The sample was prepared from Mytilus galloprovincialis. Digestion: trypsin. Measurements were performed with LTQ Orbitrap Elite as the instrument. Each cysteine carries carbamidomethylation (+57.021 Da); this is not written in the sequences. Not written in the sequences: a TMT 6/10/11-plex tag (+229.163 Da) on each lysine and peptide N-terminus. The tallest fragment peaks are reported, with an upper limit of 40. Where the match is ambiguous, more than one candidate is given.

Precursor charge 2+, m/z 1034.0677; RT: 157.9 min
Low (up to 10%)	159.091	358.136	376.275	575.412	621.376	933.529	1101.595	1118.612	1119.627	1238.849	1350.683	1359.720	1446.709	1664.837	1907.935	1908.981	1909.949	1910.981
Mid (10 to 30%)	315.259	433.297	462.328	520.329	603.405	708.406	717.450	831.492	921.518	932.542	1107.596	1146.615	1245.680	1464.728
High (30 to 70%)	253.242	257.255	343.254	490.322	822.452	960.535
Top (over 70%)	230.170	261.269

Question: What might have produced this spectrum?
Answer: {"LFINNEWVNSTSGK": 0.99}

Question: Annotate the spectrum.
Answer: 159.091: Imm-W, 230.170: intact tag, 315.259: a1, 343.254: b1, 358.136: int. NNE, 376.275: y1, 433.297: y2, 462.328: a2, 490.322: b2, 520.329: y3, 575.412: a3, 603.405: b3, 621.376: y4, 708.406: y5, 717.450: b4, 822.452: y6, 831.492: b5, 921.518: y7, 932.542: a6, 960.535: b6, 1107.596: y8, 1118.612: a7, 1146.615: b7, 1245.680: b8, 1350.683: y10, 1359.720: b9, 1446.709: y11-H2O, 1464.728: y11

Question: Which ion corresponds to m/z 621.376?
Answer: The ion y4 accounts for m/z 621.376: the last 4 residues (TSGK), charge 1+.

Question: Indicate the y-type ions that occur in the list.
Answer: y1, y2, y3, y4, y5, y6, y7, y8, y10 and y11.

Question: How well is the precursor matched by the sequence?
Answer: We calculate m/z 1034.0674, so the error is +0.3 ppm.

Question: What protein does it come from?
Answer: Omega-crystallin (MGAL_10B023521, A0A8B6GKQ4), residues 17 to 30.